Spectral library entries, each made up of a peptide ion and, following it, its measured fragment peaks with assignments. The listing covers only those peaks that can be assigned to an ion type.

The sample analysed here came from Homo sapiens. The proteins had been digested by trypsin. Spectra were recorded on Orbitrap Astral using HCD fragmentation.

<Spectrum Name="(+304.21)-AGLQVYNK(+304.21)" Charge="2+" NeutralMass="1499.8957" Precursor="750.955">
<m_z>305.22 376.25 451.32 546.36 674.41 728.43 827.51 936.54 1050.59 1108.63</m_z>
<h>580 154 262 135 1000 257 127 241 127 137</h>
<ann>"whole tag" "b1" "y1" "b3" "b4" "y3" "y4" "b6" "b7" "y7-NH3"</ann>
</Spectrum>
Posterior probability: 0.99

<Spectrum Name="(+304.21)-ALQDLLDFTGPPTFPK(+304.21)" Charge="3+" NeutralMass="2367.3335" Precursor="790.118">
<m_z>120.08 155.08 181.10 195.11 199.11 249.12 278.15 296.16 376.25 434.30 447.27 451.32 489.33 495.80 548.37 617.40 695.44 732.42 845.50 893.55 958.59 990.60 1073.61 1303.72 1321.73 1378.75</m_z>
<h>342 89 123 73 46 82 171 62 143 56 98 148 247 403 1000 93 177 705 158 100 60 138 267 66 60 58</h>
<ann>"F immonium" "internal GP" "internal PT-H2O" "internal PP" "internal PT" "internal FT" "internal PPT-H2O" "internal PPT" "b1" "y1-NH3" "y5 2+" "y1" "b2" "y6 2+" "y2" "b3" "y3" "b4" "b5" "y5" "b6" "y6" "b7" "b9-H2O" "b9" "b10"</ann>
</Spectrum>
Posterior probability: 0.99

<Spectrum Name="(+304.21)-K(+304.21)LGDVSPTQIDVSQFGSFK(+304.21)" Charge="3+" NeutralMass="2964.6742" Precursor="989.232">
<m_z>120.08 305.21 369.26 451.32 511.83 555.28 561.36 598.39 604.88 742.45 758.95 882.01 889.51 931.55 966.05 1022.66 1087.57 1318.72 1763.04</m_z>
<h>260 379 201 556 1000 120 265 120 350 173 235 387 867 234 214 431 524 138 192</h>
<ann>"F immonium" "whole tag" "b1 2+" "y1" "b4 2+" "internal PTQID" "b5 2+" "y2" "b6 2+" "y4" "b9-H2O 2+" "b11 2+" "y5" "b12 2+" "b13-H2O 2+" "b4" "y7-NH3" "y9" "b11"</ann>
</Spectrum>
Posterior probability: 0.99

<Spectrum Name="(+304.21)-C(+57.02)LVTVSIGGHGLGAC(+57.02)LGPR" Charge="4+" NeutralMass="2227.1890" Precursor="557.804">
<m_z>110.07 173.13 175.12 187.11 201.12 252.11 305.21 309.13 312.17 329.19 442.28 465.24 519.27 576.29 578.33 632.83 676.35 676.85 677.39 725.89 730.36 749.93 760.44 778.44 843.45 900.47 1151.58</m_z>
<h>285 425 121 91 253 120 87 94 109 102 101 969 237 396 1000 97 355 397 202 109 332 94 206 183 236 345 167</h>
<ann>"H immonium" "internal VT-CO" "y1" "internal VS" "internal VT" "internal GGH" "whole tag" "internal GGHG" "y3-NH3" "y3" "y4" "b1" "y10 2+" "y12 2+" "b2" "y13 2+" "y14 2+" "y14 2+ M+1" "b3" "y15 2+" "y7" "b12 2+" "b4-H2O" "b4" "y8" "y9" "y12"</ann>
</Spectrum>
Posterior probability: 0.99

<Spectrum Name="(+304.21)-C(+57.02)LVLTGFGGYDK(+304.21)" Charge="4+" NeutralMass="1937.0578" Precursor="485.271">
<m_z>120.08 136.08 177.10 205.10 305.21 393.14 451.32 465.24 495.77 524.28 548.34 550.33 566.35 574.80 578.33 631.34 649.40 677.40 729.41 786.43 790.48 843.46</m_z>
<h>314 1000 240 89 214 93 575 755 148 120 78 81 684 240 688 139 78 586 74 117 141 267</h>
<ann>"F immonium" "Y immonium" "internal GF-CO" "internal GF" "whole tag" "internal GGYD" "y1" "b1" "y6 2+" "y7 2+" "y2-H2O" "a2" "y2" "y8 2+" "b2" "y9 2+" "a3" "b3" "y3" "y4" "b4" "y5"</ann>
</Spectrum>
Posterior probability: 0.99

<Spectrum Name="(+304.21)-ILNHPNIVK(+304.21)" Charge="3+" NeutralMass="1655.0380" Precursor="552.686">
<m_z>110.07 325.19 418.30 424.25 437.78 451.32 497.29 497.79 531.39 547.02 550.39 563.34 645.43 663.47 765.45 777.51 782.48 874.57</m_z>
<h>773 138 337 168 130 1000 122 146 162 224 651 160 789 248 164 290 176 247</h>
<ann>"H immonium" "internal PNI" "b1" "internal PNIV" "y5 2+" "y1" "b6 2+" "y6-NH3 2+" "b2" "p-NH3 3+" "y2" "y7 2+" "b3" "y3" "b4-NH3" "y4" "b4" "y5"</ann>
</Spectrum>
Posterior probability: 0.99